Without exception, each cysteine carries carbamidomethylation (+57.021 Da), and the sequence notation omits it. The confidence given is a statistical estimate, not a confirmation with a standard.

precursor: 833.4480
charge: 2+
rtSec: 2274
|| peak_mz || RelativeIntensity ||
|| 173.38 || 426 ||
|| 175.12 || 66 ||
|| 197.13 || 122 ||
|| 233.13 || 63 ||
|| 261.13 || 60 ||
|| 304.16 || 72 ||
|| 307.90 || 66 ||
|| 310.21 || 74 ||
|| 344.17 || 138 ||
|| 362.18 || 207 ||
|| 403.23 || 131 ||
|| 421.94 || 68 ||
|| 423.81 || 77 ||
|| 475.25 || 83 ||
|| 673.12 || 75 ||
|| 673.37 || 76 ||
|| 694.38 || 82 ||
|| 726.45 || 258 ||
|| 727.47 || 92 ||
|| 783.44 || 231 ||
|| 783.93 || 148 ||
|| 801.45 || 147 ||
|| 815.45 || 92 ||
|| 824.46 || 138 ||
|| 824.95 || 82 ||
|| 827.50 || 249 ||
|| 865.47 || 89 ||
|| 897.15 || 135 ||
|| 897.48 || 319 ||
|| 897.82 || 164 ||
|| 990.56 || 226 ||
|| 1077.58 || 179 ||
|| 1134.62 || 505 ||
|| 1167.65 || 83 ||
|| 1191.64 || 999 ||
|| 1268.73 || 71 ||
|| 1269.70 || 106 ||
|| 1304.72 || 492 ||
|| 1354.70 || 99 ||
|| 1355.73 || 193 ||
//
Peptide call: LTM(ox)LGGSYTPLLVER - 99%
PTMs: oxidation on M3
Chemical formula: C74H124N18O23S
Theoretical neutral mass: 1664.8807 Da
Precursor error: +0.4 ppm
Explained intensity: 60%
Cleavages seen: 10 of 14
Measured neutral mass: 1664.881 Da
Stretches of unproven order: L1-M3, P10-L12
Peak assignments: 175.12 (y1) | 197.13 (b2-H2O) | 233.13 (int. M(ox)L-CO) | 261.13 (int. M(ox)L) | 304.16 (y2) | 344.17 (b3-H2O) | 362.18 (b3) | 403.23 (y3) | 475.25 (b4) | 726.45 (y6) | 801.45 (prec-CH4SO++) | 824.46 (prec-H2O++) | 824.95 (prec-NH3++) | 827.50 (y7) | 990.56 (y8) | 1077.58 (y9) | 1134.62 (y10) | 1191.64 (y11) | 1304.72 (y12)

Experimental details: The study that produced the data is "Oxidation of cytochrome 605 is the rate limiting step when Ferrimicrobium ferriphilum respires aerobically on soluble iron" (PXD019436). Source species: Ferrimicrobium acidiphilum DSM 19497. Digestion: trypsin. Setup: Orbitrap Fusion, HCD.